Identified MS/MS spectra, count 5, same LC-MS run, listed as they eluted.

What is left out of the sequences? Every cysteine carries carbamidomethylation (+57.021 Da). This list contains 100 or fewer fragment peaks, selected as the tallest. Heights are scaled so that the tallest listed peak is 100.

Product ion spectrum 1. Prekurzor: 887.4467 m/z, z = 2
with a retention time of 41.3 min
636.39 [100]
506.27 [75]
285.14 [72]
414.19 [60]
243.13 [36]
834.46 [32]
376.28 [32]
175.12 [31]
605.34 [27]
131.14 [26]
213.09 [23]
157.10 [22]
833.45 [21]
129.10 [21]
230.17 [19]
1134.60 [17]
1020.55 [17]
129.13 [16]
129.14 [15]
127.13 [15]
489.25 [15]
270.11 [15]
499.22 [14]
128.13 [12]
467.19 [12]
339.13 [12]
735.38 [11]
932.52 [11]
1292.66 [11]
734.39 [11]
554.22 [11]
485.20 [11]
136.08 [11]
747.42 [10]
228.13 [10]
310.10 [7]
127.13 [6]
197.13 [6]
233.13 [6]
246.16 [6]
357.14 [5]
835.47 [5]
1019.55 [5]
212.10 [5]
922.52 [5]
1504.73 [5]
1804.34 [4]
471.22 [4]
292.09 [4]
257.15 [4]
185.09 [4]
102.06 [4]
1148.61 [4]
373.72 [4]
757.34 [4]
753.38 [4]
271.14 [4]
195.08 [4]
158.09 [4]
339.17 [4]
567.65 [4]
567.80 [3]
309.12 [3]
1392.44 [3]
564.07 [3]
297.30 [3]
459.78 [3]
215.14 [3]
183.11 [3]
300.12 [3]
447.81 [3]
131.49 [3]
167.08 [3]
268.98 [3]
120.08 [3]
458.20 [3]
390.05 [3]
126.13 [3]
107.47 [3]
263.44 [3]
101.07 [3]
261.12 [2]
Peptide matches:
1) (+43.01)-INPDGSQSVVEVPYAR (99%)
Modified residues: carbamylation on the N-terminus; Molecular formula: C76H120N22O27; Theoretical neutral mass: 1772.8693 Da; Intensity explained: 29%
Matched peaks: y4 = 506.27, y1 = 175.12, y5 = 605.34, b1 = 157.10, y7 = 833.45, a1 = 129.10, y4-NH3 = 489.25, int PDG = 270.11, y8 = 932.52, y6 = 734.39, int PDGSQ = 485.20, immonium Y = 136.08, y2 = 246.16, int PDGS = 357.14, y9 = 1019.55, immonium E = 102.06, b2 = 271.14, y1-NH3 = 158.09, immonium Q = 101.07

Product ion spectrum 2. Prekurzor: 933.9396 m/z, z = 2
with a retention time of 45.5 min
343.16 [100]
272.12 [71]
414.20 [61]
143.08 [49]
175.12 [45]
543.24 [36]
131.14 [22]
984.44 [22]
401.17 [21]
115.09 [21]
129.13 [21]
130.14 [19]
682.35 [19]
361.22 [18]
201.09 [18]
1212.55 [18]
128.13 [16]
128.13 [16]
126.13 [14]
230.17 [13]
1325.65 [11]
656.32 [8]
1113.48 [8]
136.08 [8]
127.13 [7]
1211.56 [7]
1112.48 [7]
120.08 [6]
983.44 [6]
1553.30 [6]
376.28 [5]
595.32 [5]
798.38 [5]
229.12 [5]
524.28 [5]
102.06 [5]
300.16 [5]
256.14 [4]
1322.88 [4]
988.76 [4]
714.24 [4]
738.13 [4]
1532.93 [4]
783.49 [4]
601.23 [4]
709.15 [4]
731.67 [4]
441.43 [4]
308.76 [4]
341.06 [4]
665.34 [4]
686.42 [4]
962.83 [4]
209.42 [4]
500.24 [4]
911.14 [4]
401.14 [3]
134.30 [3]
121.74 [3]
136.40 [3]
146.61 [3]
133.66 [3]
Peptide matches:
1) (+43.01)-VEAAEIVEGEDSAYSVR (99%)
Modified residues: carbamylation on the N-terminus; Molecular formula: C78H123N21O32; Theoretical neutral mass: 1865.8643 Da; Intensity explained: 64%
Matched peaks: b3 = 343.16, b2 = 272.12, b4 = 414.20, b1 = 143.08, y1 = 175.12, b5 = 543.24, int EAAE = 401.17, a1 = 115.09, y6 = 682.35, y3 = 361.22, int EA = 201.09, b6 = 656.32, y10 M+1 = 1113.48, immonium Y = 136.08, y11 = 1211.56, y10 = 1112.48, y9 = 983.44, y5 = 595.32, y15^2 = 798.38, int VE = 229.12, y4 = 524.28, immonium E = 102.06

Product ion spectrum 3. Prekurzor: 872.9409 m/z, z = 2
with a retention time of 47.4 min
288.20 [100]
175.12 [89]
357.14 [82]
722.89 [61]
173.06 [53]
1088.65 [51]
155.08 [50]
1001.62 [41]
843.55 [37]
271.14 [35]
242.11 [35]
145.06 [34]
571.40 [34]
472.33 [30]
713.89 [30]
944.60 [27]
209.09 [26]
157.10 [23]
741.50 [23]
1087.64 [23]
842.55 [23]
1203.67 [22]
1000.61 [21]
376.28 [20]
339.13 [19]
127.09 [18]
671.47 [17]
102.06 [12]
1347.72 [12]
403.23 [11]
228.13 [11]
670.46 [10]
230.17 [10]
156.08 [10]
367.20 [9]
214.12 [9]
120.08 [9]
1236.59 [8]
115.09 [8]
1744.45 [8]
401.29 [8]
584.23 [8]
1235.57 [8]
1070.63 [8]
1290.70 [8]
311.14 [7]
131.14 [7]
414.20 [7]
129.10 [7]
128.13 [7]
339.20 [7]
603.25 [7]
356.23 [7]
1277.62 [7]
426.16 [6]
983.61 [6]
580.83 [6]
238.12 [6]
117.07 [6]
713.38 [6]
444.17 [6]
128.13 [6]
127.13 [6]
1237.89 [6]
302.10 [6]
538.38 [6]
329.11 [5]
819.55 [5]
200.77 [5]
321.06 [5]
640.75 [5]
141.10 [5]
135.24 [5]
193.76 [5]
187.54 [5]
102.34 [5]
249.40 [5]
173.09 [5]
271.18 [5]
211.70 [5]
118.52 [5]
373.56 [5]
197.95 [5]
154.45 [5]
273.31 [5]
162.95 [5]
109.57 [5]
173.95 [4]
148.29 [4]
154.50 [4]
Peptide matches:
1) (+43.01)-EEPGSDSGTTAVVALIR (99%)
Modified residues: carbamylation on the N-terminus; Molecular formula: C72H121N21O29; Theoretical neutral mass: 1743.8639 Da; Intensity explained: 42%
Matched peaks: y2 = 288.20, y1 = 175.12, int PGSD = 357.14, b1 = 173.06, int PGS = 242.11, a1 = 145.06, y5 = 571.40, y4 = 472.33, y7 = 741.50, y11 = 1087.64, y8 = 842.55, y10 = 1000.61, immonium E = 102.06, y6 = 670.46, y3 = 401.29, y15-H2O^2 = 713.38, int PGSDS = 444.17, b2 = 302.10, y2-NH3 = 271.18

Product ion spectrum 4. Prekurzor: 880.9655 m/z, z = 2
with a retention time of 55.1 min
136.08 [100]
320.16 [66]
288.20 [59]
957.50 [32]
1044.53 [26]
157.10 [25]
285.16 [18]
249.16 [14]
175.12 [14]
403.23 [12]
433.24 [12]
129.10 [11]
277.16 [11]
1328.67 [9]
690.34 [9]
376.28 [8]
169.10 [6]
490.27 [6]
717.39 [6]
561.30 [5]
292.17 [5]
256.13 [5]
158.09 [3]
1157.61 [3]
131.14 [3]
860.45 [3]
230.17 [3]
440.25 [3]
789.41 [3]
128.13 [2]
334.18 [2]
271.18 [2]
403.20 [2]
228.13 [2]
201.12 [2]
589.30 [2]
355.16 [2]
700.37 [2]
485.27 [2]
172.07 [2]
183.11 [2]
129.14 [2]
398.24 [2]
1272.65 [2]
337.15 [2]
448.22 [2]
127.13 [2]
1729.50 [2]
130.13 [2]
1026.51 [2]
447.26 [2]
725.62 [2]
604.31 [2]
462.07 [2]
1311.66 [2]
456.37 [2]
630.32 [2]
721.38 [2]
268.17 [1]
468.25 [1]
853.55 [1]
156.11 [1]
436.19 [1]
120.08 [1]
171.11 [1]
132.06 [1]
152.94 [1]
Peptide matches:
1) (+43.01)-LYIGNLSPAVTADDLR (99%)
Modified residues: carbamylation on the N-terminus; Molecular formula: C77H125N21O26; Theoretical neutral mass: 1759.9105 Da; Intensity explained: 90%
Matched peaks: immonium Y = 136.08, b2 = 320.16, y2 = 288.20, y9 = 957.50, y10 = 1044.53, b1 = 157.10, int IGN = 285.16, int YI-CO = 249.16, y1 = 175.12, y3 = 403.23, b3 = 433.24, a1 = 129.10, int YI = 277.16, y13 = 1328.67, y6 = 690.34, int PA = 169.10, b4 = 490.27, b6 = 717.39, a2 = 292.17, int SPA = 256.13, y1-NH3 = 158.09, y11 = 1157.61, y8 = 860.45, int PAVTA = 440.25, y7 = 789.41, int YIG = 334.18, y2-NH3 = 271.18, int NL = 228.13, int LS = 201.12, y5 = 589.30, b6-NH3 = 700.37, int GN = 172.07, int LS-H2O = 183.11, int IGNL = 398.24, int YIGN = 448.22, y10-H2O = 1026.51, b5 = 604.31, y13-NH3 = 1311.66, y14^2 = 721.38, int PAV = 268.17, int IG = 171.11

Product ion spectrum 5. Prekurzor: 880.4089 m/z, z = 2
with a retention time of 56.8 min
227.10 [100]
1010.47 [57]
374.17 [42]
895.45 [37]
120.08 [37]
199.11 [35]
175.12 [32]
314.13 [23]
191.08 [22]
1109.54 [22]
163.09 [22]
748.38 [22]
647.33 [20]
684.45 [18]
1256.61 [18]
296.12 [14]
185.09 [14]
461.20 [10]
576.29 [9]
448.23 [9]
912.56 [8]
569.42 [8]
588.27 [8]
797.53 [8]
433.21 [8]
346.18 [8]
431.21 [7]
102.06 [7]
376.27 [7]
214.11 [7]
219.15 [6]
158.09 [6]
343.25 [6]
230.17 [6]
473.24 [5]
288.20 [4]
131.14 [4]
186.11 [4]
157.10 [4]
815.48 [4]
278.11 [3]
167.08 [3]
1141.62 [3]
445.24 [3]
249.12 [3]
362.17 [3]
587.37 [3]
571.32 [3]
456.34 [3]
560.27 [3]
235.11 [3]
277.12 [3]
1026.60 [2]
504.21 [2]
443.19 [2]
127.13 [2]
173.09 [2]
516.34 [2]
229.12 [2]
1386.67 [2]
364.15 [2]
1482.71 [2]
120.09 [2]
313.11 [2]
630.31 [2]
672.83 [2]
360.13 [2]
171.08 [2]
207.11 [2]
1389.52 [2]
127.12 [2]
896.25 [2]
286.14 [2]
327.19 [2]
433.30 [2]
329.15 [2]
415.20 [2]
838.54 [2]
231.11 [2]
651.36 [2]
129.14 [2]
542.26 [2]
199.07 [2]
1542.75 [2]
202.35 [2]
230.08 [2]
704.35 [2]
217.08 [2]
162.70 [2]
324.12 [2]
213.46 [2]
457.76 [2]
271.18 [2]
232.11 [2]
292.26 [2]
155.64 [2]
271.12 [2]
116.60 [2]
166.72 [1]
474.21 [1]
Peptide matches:
1) (+43.01)-FSPEFVDFTAQCLR (99%)
Modified residues: carbamylation on the N-terminus; Molecular formula: C79H114N20O24S; Theoretical neutral mass: 1758.8036 Da; Intensity explained: 76%
Matched peaks: int PE = 227.10, y8 = 1010.47, int PEF = 374.17, y7 = 895.45, immonium F = 120.08, int PE-CO = 199.11, y1 = 175.12, int SPE = 314.13, b1 = 191.08, y9 = 1109.54, a1 = 163.09, y6 = 748.38, y5 = 647.33, y10 = 1256.61, int SPE-H2O = 296.12, int SP = 185.09, int SPEF = 461.20, y4 = 576.29, y3 = 448.23, int PEFVD = 588.27, y3-NH3 = 431.21, immonium E = 102.06, y1-NH3 = 158.09, int PEFV = 473.24, y2 = 288.20, int SP-CO = 157.10, b2 = 278.11, int SP-H2O = 167.08, int FT = 249.12, int FVD = 362.17, int EF = 277.12, b4 = 504.21, int TA = 173.09, int DFT = 364.15, y12 = 1482.71, y5-NH3 = 630.31, int AQC = 360.13, int FT-H2O = 231.11, y2-NH3 = 271.18

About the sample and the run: Sample origin: Homo sapiens. Cleaved with trypsin. The experiment used HCD for fragmentation.